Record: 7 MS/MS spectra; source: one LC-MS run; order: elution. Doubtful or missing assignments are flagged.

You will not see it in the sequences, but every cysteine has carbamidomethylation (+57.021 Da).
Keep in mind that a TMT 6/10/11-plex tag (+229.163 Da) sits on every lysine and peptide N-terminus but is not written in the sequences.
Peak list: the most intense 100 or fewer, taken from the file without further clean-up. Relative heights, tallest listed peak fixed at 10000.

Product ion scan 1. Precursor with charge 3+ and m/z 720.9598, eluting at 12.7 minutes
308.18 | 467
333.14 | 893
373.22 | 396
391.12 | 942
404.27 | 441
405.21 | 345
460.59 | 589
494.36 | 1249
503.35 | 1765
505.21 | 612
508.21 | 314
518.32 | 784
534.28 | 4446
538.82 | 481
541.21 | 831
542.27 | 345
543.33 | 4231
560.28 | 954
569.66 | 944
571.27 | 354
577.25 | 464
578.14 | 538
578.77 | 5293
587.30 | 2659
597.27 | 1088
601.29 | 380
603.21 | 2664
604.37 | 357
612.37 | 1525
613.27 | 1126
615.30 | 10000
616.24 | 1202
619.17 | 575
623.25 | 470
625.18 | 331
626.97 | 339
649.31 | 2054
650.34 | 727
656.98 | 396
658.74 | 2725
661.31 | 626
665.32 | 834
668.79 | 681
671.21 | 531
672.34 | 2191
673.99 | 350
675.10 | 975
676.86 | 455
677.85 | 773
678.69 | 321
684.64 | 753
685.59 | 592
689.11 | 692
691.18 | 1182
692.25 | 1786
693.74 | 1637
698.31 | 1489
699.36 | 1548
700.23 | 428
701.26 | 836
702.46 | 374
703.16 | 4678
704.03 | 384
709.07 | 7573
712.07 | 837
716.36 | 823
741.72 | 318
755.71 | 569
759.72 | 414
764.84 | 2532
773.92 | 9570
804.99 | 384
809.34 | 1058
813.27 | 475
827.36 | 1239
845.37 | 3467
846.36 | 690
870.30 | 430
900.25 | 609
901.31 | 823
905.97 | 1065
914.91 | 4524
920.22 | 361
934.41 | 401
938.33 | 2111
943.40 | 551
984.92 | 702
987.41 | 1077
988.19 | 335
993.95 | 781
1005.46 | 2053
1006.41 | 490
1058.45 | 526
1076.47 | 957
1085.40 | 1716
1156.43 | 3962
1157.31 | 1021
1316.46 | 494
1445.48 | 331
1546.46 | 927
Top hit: DCCGSEM[+15.9949]ACETPNAGTR 0.99
Chemical formula: C78[13C]4H134N25[15N]O34S4
Precursor mass error: +1.5 ppm
Share of listed intensity explained: 62%
Stretches of unproven order: D1-C2, G4-S5
Annotated peaks:
- 308.18: y6^2
- 333.14: y3
- 404.27: y4
- 494.36: y9-18^2
- 503.35: y9^2
- 505.21: b2
- 518.32: y5
- 538.82: y10^2
- 543.33: b7^2
- 569.66: b8-18^2
- 578.77: b8^2
- 597.27: y6-18
- 603.21: y11-18^2
- 612.37: y11^2
- 615.30: y6
- 616.24: y6 M+1
- 658.74: b9^2
- 665.32: b3
- 676.86: y12^2
- 698.31: y7-18
- 699.36: y7-17
- 700.23: y7-17 M+1
- 716.36: y7
- 764.84: b11-18^2
- 773.92: b11^2
- 809.34: b5
- 813.27: b12-18^2
- 827.36: y8-18
- 845.37: y8
- 846.36: y8 M+1
- 870.30: b13-18^2
- 905.97: b14-18^2
- 914.91: b14^2
- 934.41: b15-18^2
- 938.33: b6
- 943.40: b15^2
- 984.92: b16-18^2
- 987.41: y9-18
- 993.95: b16^2
- 1005.46: y9
- 1006.41: y9 M+1
- 1058.45: y10-18
- 1076.47: y10
- 1085.40: b7
- 1156.43: b8
- 1157.31: b8 M+1
- 1316.46: b9
- 1445.48: b10
- 1546.46: b11

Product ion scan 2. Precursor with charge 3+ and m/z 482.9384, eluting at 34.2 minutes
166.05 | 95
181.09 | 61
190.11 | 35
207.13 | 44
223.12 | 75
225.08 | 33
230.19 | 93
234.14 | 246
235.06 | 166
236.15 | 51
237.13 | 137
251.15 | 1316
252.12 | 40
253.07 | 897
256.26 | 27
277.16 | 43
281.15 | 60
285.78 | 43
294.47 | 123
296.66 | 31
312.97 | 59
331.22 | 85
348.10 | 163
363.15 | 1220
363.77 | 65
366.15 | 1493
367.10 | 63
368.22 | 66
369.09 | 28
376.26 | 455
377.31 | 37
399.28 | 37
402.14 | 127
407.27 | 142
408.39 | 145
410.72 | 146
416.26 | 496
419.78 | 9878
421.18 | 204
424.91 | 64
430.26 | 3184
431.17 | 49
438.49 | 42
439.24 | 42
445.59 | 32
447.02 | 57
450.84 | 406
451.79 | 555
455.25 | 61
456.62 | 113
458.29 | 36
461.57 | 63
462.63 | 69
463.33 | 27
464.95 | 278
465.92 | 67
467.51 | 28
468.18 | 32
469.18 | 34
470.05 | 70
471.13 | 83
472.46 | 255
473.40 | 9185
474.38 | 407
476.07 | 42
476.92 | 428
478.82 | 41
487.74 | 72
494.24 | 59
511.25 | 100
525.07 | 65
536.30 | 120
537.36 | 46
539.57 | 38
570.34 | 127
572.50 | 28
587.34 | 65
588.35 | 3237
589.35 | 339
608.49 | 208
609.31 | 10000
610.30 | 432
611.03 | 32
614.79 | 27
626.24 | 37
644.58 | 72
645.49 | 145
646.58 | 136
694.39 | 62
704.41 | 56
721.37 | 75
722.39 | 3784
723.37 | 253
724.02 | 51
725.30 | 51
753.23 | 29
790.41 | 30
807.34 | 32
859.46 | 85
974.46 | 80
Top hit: TYDIHDPK 0.99
Chemical formula: C60[13C]8H105N13[15N]2O19
Precursor mass error: +0.9 ppm
Share of listed intensity explained: 79%
Stretches of unproven order: T1-D3
Annotated peaks:
- 363.15: y4^2
- 376.26: y1
- 377.31: y1 M+1
- 419.78: y5^2
- 421.18: b5-18^2
- 430.26: b5^2
- 473.40: y2
- 474.38: y2 M+1
- 476.92: precursor-18^3
- 588.35: y3
- 589.35: y3 M+1
- 609.31: b3
- 610.30: b3 M+1
- 722.39: b4
- 723.37: b4 M+1

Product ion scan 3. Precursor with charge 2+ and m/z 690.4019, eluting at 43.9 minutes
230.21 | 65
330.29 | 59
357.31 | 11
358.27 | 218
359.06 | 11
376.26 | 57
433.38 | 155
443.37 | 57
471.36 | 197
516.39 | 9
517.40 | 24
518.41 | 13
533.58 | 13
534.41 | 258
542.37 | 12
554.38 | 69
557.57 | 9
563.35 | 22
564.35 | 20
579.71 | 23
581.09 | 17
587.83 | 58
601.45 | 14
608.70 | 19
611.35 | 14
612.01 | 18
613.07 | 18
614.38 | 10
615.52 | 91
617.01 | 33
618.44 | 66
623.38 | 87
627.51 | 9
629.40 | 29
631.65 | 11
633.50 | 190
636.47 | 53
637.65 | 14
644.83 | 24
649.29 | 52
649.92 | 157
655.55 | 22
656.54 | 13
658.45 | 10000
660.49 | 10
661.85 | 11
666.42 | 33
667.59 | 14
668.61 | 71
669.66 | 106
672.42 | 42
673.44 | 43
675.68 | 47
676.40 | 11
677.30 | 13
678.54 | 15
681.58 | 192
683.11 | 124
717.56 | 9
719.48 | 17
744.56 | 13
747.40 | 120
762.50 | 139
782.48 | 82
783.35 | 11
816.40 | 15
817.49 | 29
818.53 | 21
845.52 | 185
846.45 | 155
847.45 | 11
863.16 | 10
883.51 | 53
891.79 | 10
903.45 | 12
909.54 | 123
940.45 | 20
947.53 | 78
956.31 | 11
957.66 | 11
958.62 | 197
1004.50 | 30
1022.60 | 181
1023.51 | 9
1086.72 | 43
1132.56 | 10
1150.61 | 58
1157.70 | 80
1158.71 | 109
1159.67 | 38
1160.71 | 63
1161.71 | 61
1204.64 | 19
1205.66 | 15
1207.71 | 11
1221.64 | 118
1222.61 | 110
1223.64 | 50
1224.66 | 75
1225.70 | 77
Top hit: QLM[+15.9949]EVTGK 0.90
Chemical formula: C54[13C]8H108N12[15N]2O18S
Precursor mass error: -0.2 ppm
Share of listed intensity explained: 2%
Stretches of unproven order: Q1-V5, T6-K8
Annotated peaks:
- 534.41: y3

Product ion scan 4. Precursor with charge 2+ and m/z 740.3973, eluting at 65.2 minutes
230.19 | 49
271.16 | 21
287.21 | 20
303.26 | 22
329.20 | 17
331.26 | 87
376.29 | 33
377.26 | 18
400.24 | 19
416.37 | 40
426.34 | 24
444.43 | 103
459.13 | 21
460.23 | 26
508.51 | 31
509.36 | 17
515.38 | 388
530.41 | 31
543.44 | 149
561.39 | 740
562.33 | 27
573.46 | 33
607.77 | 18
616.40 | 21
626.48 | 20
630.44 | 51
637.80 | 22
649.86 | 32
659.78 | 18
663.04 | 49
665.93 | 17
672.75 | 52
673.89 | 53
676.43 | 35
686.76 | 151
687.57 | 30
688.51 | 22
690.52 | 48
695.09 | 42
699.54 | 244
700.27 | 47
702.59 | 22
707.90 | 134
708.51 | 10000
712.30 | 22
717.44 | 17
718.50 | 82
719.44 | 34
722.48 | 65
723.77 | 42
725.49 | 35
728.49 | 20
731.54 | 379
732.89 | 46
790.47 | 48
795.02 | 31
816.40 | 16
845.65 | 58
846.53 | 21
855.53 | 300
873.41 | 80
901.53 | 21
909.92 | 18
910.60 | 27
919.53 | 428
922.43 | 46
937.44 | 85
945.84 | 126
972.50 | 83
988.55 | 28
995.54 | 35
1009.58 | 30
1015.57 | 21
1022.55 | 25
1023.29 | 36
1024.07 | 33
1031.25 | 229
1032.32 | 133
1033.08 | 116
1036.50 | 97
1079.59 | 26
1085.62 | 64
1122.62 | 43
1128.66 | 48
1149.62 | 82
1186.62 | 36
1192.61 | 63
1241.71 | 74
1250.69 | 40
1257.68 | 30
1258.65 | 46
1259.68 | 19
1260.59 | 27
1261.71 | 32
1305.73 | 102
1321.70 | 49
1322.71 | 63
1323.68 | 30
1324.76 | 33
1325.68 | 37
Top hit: TIVM[+15.9949]NDCIIR 0.90
Chemical formula: C59[13C]4H111N16[15N]O19S2
Precursor mass error: +0.8 ppm
Share of listed intensity explained: 12%
Stretches of unproven order: T1-D6, C7-R10
Annotated peaks:
- 515.38: a3
- 561.39: y4
- 562.33: y4 M+1
- 731.54: precursor-18^2
- 919.53: b6

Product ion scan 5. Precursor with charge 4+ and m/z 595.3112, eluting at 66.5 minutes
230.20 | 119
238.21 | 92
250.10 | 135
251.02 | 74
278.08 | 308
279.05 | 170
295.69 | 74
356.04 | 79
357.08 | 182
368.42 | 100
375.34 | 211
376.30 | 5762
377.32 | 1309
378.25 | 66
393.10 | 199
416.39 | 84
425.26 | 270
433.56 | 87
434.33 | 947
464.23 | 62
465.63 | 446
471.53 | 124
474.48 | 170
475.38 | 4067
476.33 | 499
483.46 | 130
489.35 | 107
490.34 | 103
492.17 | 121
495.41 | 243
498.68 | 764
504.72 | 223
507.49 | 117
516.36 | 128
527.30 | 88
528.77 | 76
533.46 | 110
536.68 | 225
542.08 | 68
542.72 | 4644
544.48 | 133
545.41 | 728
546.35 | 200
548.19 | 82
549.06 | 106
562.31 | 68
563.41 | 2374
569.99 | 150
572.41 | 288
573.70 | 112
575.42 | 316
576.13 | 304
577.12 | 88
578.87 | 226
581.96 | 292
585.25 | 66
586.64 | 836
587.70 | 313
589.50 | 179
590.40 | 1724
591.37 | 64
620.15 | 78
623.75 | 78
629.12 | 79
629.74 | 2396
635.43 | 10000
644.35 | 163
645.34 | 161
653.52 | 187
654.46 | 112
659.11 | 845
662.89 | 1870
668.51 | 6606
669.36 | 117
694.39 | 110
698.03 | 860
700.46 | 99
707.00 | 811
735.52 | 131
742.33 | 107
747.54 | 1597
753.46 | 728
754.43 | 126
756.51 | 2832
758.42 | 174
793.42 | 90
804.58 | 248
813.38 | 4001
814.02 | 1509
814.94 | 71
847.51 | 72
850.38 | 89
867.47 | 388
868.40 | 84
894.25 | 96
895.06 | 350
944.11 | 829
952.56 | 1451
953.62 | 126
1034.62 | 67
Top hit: M[+15.9949]FPHHSITESVNYDVK 0.99
Chemical formula: C101[13C]8H166N24[15N]2O31S
Precursor mass error: +0.6 ppm
Share of listed intensity explained: 59%
Stretches of unproven order: M1-P3, H4-S10
Annotated peaks:
- 376.30: y1
- 434.33: y5^2
- 475.38: y2
- 476.33: y2 M+1
- 542.72: b12^3
- 572.41: y3-18
- 586.64: y13^3
- 590.40: y3
- 591.37: y3 M+1
- 635.43: b14^3
- 698.03: b10-18^2
- 707.00: b10^2
- 747.54: b11-18^2
- 753.46: y4
- 754.43: y4 M+1
- 756.51: b11^2
- 804.58: b12-18^2
- 813.38: b12^2
- 867.47: y5
- 868.40: y5 M+1
- 895.06: b13^2
- 952.56: b14^2

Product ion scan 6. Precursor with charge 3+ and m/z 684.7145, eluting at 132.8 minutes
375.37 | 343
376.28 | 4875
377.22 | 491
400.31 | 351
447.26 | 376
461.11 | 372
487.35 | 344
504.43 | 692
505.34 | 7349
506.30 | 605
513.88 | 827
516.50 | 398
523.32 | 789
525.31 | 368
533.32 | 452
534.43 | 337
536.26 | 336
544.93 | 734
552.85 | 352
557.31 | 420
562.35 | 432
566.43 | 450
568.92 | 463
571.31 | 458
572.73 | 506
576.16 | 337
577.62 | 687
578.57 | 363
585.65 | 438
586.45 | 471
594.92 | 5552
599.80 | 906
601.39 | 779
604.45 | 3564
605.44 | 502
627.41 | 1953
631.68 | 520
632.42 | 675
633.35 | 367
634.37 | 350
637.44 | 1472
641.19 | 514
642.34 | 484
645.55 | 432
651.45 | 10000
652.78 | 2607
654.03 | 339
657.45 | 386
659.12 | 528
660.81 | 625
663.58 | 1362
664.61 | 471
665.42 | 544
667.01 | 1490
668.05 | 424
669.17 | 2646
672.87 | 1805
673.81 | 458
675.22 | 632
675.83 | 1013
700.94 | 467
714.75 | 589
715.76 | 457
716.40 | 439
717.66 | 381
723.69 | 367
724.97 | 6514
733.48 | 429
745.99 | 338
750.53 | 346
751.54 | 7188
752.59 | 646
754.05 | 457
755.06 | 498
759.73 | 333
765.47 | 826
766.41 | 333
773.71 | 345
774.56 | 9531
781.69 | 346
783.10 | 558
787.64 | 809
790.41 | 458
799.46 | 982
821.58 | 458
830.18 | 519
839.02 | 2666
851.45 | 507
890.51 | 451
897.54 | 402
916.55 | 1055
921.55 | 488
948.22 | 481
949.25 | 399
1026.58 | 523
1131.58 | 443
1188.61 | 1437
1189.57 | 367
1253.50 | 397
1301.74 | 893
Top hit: IVETDESQGIFVEK 0.99
Chemical formula: C86[13C]8H152N18[15N]2O30
Precursor mass error: +1.2 ppm
Share of listed intensity explained: 58%
Stretches of unproven order: I1-D5, S7-Q8
Annotated peaks:
- 376.28: y1
- 377.22: y1 M+1
- 487.35: y2-18
- 505.34: y2
- 506.30: y2 M+1
- 568.92: y8^2
- 594.92: b9^2
- 604.45: y3
- 605.44: y3 M+1
- 651.45: b10^2
- 724.97: b11^2
- 751.54: y4
- 752.59: y4 M+1
- 765.47: b12-18^2
- 774.56: b12^2
- 787.64: b5
- 839.02: b13^2
- 916.55: b6
- 921.55: y6
- 1131.58: b8
- 1188.61: b9
- 1189.57: b9 M+1
- 1301.74: b10

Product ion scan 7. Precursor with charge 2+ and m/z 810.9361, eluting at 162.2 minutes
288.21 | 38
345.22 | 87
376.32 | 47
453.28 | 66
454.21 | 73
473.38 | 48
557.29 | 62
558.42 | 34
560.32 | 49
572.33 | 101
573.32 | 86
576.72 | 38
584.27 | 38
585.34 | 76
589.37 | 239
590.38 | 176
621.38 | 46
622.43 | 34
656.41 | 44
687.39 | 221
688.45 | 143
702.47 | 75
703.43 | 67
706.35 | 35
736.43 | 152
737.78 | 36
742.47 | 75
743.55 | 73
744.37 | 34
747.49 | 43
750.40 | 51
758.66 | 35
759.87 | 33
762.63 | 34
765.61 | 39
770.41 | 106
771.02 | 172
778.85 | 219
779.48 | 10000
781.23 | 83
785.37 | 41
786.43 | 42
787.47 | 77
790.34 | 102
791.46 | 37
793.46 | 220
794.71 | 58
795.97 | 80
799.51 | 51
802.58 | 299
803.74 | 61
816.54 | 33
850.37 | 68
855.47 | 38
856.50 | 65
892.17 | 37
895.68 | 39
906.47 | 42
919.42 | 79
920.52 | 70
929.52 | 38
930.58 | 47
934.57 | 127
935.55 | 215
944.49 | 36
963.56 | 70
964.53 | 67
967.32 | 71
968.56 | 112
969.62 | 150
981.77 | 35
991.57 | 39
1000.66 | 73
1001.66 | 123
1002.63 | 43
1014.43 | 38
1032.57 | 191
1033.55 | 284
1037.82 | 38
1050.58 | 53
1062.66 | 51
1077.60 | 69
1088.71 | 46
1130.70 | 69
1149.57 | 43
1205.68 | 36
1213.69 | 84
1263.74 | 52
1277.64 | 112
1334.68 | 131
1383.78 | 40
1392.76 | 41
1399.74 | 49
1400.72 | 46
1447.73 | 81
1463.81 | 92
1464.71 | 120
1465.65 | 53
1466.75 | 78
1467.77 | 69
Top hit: DM[+15.9949]EANLLPGFLR 0.60
Annotated peaks:
- 589.37: y5

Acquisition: In terms of species, the sample is from Homo sapiens. Sample conditions: run type: fraction series; strain: Jurkat; material: cells; health: T-cell acute lymphoblastic leukemia cell line; time: 4 hours; tmt channels: vehicle (DMSO) x3, ALV1 1 µM, ALV2 1 µM; fraction: 7. Protein cleavage by trypsin. Mass spectrometer: Orbitrap Fusion Lumos. Fragmentation method: CID. MS2 resolution: low (0.5 m/z tolerance).